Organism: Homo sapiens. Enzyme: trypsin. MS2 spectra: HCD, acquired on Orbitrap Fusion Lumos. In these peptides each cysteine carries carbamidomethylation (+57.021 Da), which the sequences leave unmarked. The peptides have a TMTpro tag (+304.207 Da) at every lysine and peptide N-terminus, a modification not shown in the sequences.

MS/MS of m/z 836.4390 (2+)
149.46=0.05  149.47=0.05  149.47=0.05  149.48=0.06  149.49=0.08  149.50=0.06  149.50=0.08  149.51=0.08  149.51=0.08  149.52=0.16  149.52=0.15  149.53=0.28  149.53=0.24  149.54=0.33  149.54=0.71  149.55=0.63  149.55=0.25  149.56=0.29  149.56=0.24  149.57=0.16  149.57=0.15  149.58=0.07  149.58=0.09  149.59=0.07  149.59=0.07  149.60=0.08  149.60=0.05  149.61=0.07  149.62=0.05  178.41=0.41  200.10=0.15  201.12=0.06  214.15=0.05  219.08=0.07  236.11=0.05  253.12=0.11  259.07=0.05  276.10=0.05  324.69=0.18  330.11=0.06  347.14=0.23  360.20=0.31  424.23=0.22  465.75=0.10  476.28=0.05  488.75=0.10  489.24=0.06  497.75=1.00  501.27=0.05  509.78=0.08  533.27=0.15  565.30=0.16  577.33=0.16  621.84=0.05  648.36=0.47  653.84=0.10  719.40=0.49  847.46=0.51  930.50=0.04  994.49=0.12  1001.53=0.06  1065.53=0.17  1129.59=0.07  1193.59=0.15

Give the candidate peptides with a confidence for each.
GNTAAQM[Oxidation]AQILSF
Confidence: near certain, 99%

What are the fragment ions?
253.12 [y2] | 476.28 [b2] | 577.33 [b3] | 648.36 [b4] | 719.40 [b5] | 847.46 [b6] | 994.49 [b7] | 1065.53 [b8] | 1193.59 [b9] | 930.50 [b7-CH4SO] | 1001.53 [b8-CH4SO] | 1129.59 [b9-CH4SO] | 347.14 [int AQM[Oxidation]]

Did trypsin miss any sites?
Missed sites: 0.

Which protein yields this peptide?
Serpin B6 (SERPINB6, P35237), residues 47 to 59.

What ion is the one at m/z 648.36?
It is b4 at m/z 648.36: the first 4 residues (GNTA), charge 1+.